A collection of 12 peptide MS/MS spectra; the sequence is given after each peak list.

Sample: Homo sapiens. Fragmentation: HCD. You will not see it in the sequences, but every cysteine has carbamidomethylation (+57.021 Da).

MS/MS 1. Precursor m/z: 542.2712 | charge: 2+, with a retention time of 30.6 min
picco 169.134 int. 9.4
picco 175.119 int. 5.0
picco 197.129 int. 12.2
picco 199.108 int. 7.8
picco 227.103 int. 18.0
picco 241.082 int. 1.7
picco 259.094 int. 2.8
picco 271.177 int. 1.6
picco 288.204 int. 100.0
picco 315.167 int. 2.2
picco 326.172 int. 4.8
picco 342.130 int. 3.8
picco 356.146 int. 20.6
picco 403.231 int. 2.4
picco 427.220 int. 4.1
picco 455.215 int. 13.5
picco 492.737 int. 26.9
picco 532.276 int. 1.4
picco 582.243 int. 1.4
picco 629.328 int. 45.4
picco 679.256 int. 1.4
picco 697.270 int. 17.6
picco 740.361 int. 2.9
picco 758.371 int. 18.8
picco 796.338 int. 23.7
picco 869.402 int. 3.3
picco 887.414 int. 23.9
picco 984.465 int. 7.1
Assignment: VPEEPEDLR
Estimated confidence: 99%
Other candidates: none
Species: Homo sapiens; Neutral mass: 1082.528 Da
Ions assigned: 169.134 -> a2, 175.119 -> y1, 197.129 -> b2, 199.108 -> int. PE-28, 227.103 -> int. PE, 241.082 -> int. EE-18, 259.094 -> int. EE, 271.177 -> y2-17, 288.204 -> y2, 315.167 -> y5(2+), 326.172 -> b3, 342.130 -> int. PED, 356.146 -> int. PEE, 403.231 -> y3, 427.220 -> a4, 455.215 -> b4, 492.737 -> y8(2+), 532.276 -> y4, 582.243 -> int. PEEPE, 629.328 -> y5, 697.270 -> int. PEEPED, 740.361 -> y6-18, 758.371 -> y6, 796.338 -> b7, 869.402 -> y7-18, 887.414 -> y7, 984.465 -> y8

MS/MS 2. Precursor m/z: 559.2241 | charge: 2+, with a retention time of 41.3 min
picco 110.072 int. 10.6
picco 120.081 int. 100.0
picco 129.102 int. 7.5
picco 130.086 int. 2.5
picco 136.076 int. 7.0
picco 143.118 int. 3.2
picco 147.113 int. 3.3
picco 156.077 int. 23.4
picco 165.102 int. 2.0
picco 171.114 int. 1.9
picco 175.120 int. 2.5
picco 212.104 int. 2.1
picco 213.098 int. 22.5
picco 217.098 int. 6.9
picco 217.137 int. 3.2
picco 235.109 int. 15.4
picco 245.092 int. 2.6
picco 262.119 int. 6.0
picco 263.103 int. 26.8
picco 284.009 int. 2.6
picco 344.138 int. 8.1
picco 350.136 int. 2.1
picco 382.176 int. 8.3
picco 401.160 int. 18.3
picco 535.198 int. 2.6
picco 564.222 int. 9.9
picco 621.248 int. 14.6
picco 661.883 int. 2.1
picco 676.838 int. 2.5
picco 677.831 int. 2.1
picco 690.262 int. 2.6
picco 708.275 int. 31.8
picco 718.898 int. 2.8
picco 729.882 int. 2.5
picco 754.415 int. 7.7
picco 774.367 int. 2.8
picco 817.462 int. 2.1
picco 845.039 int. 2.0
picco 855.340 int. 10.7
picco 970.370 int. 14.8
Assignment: FN[Deamidated]FSGYGMGH
Estimated confidence: 99%
Other candidates: none
Species: Homo sapiens; Neutral mass: 1116.434 Da
Ions assigned: 110.072 -> immonium H, 120.081 -> immonium F, 136.076 -> immonium Y, 156.077 -> y1, 213.098 -> y2, 235.109 -> a2, 245.092 -> b2-18, 263.103 -> b2, 344.138 -> y3, 350.136 -> int. N[Deamidated]FS, 382.176 -> a3, 401.160 -> y4, 564.222 -> y5, 621.248 -> y6, 690.262 -> y7-18, 708.275 -> y7, 855.340 -> y8, 970.370 -> y9

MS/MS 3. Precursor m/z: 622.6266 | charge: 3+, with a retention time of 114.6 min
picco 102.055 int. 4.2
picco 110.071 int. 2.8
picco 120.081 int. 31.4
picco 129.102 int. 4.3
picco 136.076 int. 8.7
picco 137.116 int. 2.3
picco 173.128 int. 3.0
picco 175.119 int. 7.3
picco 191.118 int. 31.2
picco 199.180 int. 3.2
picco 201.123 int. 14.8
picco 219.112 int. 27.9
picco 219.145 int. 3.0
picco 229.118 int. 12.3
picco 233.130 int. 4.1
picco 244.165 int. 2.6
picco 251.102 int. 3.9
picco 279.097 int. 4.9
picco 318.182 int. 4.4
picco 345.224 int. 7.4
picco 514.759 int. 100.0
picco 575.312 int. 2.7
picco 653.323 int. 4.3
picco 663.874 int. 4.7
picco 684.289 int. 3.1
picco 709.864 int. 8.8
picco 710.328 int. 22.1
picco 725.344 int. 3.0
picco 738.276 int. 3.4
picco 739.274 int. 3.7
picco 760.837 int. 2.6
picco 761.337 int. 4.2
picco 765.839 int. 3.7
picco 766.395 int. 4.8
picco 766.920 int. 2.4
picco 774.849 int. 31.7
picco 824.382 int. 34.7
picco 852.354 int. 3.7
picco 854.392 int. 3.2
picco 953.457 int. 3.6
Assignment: AFVEFEDPRDAEDAVR
Estimated confidence: 90%
Other candidates: none
Species: Homo sapiens; Neutral mass: 1864.858 Da
Ions assigned: 102.055 -> immonium E, 120.081 -> immonium F, 175.119 -> y1, 191.118 -> a2, 201.123 -> int. VE-28, 219.112 -> b2, 229.118 -> int. VE, 318.182 -> b3, 345.224 -> y3, 514.759 -> y9(2+), 684.289 -> int. PRDAED, 710.328 -> y12(2+), 765.839 -> y13-18(2+), 774.849 -> y13(2+), 824.382 -> y14(2+)

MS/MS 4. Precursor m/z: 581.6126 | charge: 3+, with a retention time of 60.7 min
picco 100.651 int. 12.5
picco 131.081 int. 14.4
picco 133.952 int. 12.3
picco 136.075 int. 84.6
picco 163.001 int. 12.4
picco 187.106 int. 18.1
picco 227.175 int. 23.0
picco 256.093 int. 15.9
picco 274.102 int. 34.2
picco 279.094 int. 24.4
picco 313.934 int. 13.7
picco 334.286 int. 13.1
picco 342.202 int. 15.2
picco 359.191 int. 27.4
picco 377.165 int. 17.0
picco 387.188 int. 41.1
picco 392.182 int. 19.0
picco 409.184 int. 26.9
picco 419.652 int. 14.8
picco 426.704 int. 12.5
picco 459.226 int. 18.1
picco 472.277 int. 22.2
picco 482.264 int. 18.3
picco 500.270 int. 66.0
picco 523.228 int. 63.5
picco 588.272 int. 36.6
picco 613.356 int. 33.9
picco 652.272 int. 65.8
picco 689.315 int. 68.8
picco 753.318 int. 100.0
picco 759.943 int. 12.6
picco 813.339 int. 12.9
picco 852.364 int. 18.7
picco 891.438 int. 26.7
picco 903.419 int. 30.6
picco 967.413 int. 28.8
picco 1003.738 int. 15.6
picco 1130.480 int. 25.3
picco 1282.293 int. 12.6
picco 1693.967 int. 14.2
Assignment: ASDLLLYDVTENSM[Oxidation]R
Estimated confidence: 99%
Other candidates: none
Species: Homo sapiens; Neutral mass: 1741.816 Da
Ions assigned: 131.081 -> a2, 136.075 -> immonium Y, 227.175 -> int. LL, 256.093 -> b3-18, 274.102 -> b3, 279.094 -> int. YD, 342.202 -> int. DLL, 359.191 -> a4, 377.165 -> y6(2+), 387.188 -> b4, 392.182 -> int. LYD, 409.184 -> y3, 426.704 -> y7(2+), 472.277 -> a5, 482.264 -> b5-18, 500.270 -> b5, 523.228 -> y4, 588.272 -> y5-64, 613.356 -> b6, 652.272 -> y5, 689.315 -> y6-64, 753.318 -> y6, 891.438 -> b8, 903.419 -> y8-64, 967.413 -> y8, 1130.480 -> y9

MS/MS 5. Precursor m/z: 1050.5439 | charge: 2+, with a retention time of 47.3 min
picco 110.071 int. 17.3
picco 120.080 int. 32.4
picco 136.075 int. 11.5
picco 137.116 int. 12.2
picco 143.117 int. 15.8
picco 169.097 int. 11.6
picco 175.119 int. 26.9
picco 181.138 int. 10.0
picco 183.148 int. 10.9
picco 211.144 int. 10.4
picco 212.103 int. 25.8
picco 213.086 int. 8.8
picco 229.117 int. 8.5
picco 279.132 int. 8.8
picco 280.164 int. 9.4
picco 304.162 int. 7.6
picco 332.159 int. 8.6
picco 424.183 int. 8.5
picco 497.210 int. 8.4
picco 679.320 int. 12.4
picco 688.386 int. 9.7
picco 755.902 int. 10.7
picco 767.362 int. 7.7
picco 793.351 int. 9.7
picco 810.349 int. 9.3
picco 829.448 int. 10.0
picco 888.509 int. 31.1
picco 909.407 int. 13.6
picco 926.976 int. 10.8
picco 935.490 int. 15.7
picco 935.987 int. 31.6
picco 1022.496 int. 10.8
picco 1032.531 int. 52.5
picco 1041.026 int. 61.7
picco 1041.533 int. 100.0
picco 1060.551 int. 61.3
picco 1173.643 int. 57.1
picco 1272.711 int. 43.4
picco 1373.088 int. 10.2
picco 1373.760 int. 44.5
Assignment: QTPDFHTVIGDTVTGLLER via the M+1 peak
Estimated confidence: 90%
Other candidates: none
Species: Homo sapiens; Neutral mass: 2099.073 Da (M+1 peak)
Ions assigned: 110.071 -> immonium H, 120.080 -> immonium F, 175.119 -> y1, 212.103 -> b2-18, 213.086 -> b2-17, 304.162 -> y2, 424.183 -> b4-18, 497.210 -> int. PDFH, 688.386 -> y6, 755.902 -> y14(2+), 810.349 -> b7-17, 829.448 -> y15(2+), 888.509 -> y8, 909.407 -> b8-17, 926.976 -> y17-17(2+), 935.490 -> y17(2+), 935.987 -> y17(2+) isotope, 1022.496 -> b9-17, 1041.026 -> precursor-18(2+), 1041.533 -> precursor-17(2+), 1060.551 -> y10, 1173.643 -> y11, 1272.711 -> y12, 1373.760 -> y13

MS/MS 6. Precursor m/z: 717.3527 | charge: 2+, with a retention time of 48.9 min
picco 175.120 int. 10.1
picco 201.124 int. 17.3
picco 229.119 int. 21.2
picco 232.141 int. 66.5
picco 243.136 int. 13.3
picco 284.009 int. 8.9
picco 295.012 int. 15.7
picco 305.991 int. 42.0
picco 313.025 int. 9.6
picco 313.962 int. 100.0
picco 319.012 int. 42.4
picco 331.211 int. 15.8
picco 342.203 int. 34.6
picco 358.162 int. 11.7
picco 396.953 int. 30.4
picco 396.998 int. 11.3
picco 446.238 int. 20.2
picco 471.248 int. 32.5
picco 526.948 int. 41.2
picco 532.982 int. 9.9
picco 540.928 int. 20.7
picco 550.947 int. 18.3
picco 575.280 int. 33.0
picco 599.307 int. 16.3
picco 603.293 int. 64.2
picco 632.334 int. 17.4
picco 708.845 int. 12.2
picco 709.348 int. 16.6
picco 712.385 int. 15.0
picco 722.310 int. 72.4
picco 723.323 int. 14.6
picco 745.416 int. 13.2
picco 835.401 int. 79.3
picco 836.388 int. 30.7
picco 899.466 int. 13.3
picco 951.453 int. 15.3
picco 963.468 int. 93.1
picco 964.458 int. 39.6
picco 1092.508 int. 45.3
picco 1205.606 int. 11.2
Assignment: LDLEQLM[Oxidation]EDVGR
Estimated confidence: 99%
Other candidates: none
Species: Homo sapiens; Neutral mass: 1432.691 Da
Ions assigned: 175.120 -> y1, 201.124 -> a2, 229.119 -> b2, 232.141 -> y2, 243.136 -> int. LE, 331.211 -> y3, 342.203 -> b3, 358.162 -> int. DLE, 446.238 -> y4, 471.248 -> b4, 575.280 -> y5, 599.307 -> b5, 603.293 -> y10(2+), 708.845 -> precursor-17(2+), 709.348 -> precursor-17(2+) isotope, 712.385 -> b6, 722.310 -> y6, 835.401 -> y7, 899.466 -> y8-64, 963.468 -> y8, 1092.508 -> y9, 1205.606 -> y10

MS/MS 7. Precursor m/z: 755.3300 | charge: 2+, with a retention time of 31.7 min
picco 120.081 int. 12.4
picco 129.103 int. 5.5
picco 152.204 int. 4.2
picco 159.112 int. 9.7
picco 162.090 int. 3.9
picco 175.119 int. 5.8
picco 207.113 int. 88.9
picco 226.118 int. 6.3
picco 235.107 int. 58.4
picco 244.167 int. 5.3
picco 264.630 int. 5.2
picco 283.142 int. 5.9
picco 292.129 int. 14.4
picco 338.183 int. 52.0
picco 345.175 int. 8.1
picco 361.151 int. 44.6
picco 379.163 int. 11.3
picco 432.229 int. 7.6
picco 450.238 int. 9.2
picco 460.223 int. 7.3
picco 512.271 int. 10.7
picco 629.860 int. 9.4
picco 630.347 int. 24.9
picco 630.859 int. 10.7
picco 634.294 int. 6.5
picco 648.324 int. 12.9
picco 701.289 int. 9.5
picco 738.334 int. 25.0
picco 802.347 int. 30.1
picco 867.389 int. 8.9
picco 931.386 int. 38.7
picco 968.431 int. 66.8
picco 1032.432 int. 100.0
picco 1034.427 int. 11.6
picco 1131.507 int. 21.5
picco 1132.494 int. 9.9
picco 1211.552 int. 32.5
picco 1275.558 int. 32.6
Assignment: SFGSVTETTM[Oxidation]DYR
Estimated confidence: 99%
Other candidates: none
Species: Homo sapiens; Neutral mass: 1508.645 Da
Ions assigned: 120.081 -> immonium F, 175.119 -> y1, 207.113 -> a2, 235.107 -> b2, 292.129 -> b3, 338.183 -> y2, 361.151 -> b4-18, 379.163 -> b4, 460.223 -> b5-18, 701.289 -> y5, 802.347 -> y6, 867.389 -> y7-64, 931.386 -> y7, 968.431 -> y8-64, 1032.432 -> y8, 1131.507 -> y9, 1211.552 -> y11-64, 1275.558 -> y11

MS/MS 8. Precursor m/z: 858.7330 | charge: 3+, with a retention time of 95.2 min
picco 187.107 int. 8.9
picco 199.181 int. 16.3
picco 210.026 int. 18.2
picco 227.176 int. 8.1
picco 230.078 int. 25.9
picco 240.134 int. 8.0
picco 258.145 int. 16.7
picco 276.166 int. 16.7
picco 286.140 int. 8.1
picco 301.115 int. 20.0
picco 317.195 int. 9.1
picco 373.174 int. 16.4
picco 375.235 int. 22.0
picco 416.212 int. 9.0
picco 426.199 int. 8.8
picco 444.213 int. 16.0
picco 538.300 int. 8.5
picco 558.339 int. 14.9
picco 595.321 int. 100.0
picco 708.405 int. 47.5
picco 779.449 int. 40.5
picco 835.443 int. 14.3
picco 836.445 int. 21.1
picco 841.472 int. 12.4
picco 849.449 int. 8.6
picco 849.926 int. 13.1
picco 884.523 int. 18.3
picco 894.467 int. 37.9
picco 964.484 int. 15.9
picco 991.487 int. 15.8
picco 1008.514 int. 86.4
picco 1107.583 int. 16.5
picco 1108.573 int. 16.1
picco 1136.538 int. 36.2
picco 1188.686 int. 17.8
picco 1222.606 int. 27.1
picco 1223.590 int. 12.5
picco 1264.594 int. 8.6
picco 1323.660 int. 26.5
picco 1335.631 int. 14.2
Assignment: SAVDAMDFINDATDVNDALGYVTR via the M+1 peak
Estimated confidence: 90%
Other candidates: none
Species: Homo sapiens; Neutral mass: 2573.177 Da (M+1 peak)
Ions assigned: 230.078 -> int. ND, 240.134 -> b3-18, 258.145 -> b3, 276.166 -> y2, 286.140 -> int. AVD, 301.115 -> int. NDA, 373.174 -> b4, 375.235 -> y3, 416.212 -> a5, 426.199 -> b5-18, 444.213 -> b5, 538.300 -> y4, 595.321 -> y5, 708.405 -> y6, 779.449 -> y7, 894.467 -> y8, 991.487 -> y9-17, 1008.514 -> y9, 1107.583 -> y10, 1222.606 -> y11, 1323.660 -> y12

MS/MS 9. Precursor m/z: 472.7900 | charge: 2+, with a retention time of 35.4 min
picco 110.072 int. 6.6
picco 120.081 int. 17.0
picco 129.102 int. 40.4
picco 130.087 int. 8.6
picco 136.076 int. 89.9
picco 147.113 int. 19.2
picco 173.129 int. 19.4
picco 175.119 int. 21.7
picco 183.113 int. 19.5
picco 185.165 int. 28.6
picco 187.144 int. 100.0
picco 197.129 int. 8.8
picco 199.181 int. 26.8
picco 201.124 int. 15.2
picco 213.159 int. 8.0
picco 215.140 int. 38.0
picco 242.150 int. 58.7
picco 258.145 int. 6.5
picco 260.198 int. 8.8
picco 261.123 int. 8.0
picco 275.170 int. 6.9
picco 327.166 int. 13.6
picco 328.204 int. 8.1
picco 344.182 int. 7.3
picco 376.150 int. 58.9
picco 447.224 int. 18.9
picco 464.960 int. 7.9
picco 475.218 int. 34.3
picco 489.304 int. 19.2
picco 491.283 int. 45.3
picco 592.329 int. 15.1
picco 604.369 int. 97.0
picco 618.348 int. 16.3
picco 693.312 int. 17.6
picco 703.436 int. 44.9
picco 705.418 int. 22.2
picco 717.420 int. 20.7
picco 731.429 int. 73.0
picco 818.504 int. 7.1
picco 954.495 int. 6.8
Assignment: GALVLGSSLK
Estimated confidence: 85%
Other candidates: none
Neutral mass: 943.565 Da
Ions assigned: 129.102 -> y1-18, 130.087 -> y1-17, 147.113 -> y1, 242.150 -> b3, 258.145 -> int. LGS, 260.198 -> y2, 491.283 -> y5, 604.369 -> y6, 703.436 -> y7

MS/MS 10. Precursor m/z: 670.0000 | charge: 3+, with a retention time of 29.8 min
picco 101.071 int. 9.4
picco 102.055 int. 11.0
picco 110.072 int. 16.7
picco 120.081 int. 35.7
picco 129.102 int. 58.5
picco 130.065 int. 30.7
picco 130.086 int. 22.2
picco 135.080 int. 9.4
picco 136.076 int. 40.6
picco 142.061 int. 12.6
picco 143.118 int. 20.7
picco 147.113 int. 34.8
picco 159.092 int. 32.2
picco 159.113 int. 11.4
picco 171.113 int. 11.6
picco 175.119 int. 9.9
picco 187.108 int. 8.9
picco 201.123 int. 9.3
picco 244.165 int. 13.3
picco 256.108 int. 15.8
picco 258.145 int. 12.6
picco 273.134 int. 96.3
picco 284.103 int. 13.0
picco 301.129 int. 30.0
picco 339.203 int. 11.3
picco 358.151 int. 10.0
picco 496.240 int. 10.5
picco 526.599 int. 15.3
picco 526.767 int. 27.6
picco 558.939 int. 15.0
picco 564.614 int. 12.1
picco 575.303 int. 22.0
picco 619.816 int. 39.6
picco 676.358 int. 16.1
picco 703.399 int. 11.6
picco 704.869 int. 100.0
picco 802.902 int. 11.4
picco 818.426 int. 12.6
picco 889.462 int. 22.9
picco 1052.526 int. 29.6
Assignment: [Acetyl]-EKNWGLSVYADKPETTK
Estimated confidence: 98%
Other candidates: none
Species: Homo sapiens; Neutral mass: 2006.978 Da
Ions assigned: 102.055 -> immonium E, 129.102 -> y1-18, 130.086 -> y1-17, 136.076 -> immonium Y, 143.118 -> int. GL-28, 147.113 -> y1, 159.092 -> immonium W, 159.113 -> int. SV-28, 171.113 -> int. GL, 187.108 -> int. SV, 201.123 -> int. LS, 258.145 -> int. GLS, 273.134 -> int. NW-28, 301.129 -> int. NW, 358.151 -> int. NWG, 526.767 -> y9(2+), 575.303 -> y5, 619.816 -> y11(2+), 676.358 -> y12(2+), 703.399 -> y6, 704.869 -> y13(2+), 818.426 -> y7, 889.462 -> y8, 1052.526 -> y9

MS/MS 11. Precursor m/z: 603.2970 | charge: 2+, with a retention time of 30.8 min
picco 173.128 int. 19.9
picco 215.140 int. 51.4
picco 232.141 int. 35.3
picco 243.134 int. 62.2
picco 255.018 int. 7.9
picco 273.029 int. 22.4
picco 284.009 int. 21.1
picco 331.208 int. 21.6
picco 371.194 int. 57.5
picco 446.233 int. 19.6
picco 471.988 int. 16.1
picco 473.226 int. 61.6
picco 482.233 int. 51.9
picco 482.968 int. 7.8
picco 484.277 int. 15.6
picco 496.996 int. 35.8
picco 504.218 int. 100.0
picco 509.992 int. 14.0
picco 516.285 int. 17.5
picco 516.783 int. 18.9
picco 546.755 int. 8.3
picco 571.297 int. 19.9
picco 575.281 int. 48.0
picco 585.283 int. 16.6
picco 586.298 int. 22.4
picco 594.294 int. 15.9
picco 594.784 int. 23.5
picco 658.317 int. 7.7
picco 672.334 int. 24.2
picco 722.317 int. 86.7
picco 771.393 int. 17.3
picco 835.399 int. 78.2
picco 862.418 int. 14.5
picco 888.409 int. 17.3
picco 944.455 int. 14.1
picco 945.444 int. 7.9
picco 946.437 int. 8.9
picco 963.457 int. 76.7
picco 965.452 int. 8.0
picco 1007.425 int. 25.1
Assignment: LEQLM[Oxidation]EDVGR
Estimated confidence: 99%
Other candidates: none
Species: Homo sapiens; Neutral mass: 1204.579 Da
Ions assigned: 215.140 -> a2, 232.141 -> y2, 243.134 -> b2, 331.208 -> y3, 371.194 -> b3, 446.233 -> y4, 473.226 -> y8-18(2+), 482.233 -> y8(2+), 484.277 -> b4, 546.755 -> y9(2+), 571.297 -> precursor-64(2+), 575.281 -> y5, 594.294 -> precursor-18(2+), 594.784 -> precursor-17(2+), 658.317 -> y6-64, 722.317 -> y6, 835.399 -> y7, 945.444 -> y8-18, 946.437 -> y8-17, 963.457 -> y8

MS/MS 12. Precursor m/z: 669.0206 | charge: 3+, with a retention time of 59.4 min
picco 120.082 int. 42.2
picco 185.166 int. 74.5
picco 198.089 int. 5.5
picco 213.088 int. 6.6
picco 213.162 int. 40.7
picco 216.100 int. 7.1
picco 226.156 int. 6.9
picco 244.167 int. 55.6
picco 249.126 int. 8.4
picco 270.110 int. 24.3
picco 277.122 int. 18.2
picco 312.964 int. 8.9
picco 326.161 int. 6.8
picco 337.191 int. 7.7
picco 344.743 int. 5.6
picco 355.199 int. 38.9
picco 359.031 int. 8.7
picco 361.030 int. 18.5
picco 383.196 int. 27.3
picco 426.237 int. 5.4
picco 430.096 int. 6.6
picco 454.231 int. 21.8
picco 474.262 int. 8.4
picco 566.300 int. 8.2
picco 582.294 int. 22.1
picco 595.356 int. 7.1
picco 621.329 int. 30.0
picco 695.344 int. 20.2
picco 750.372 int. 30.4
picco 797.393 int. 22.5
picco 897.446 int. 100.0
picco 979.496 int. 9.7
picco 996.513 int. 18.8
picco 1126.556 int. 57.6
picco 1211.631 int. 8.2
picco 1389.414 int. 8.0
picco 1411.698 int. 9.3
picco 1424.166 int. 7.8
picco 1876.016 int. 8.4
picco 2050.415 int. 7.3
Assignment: LVPDGIAQSQVFEFTEPK
Estimated confidence: 90%
Other candidates: none
Species: Homo sapiens; Neutral mass: 2004.040 Da
Ions assigned: 120.082 -> immonium F, 185.166 -> a2, 198.089 -> int. QS-18, 213.088 -> int. PD, 213.162 -> b2, 216.100 -> int. QS, 226.156 -> y2-18, 244.167 -> y2, 249.126 -> int. FT, 270.110 -> int. PDG, 277.122 -> int. FE, 355.199 -> y3-18, 383.196 -> int. PDGI, 454.231 -> int. PDGIA, 474.262 -> y4, 582.294 -> int. PDGIAQ, 595.356 -> b6, 621.329 -> y5, 750.372 -> y6, 897.446 -> y7, 979.496 -> y8-17, 996.513 -> y8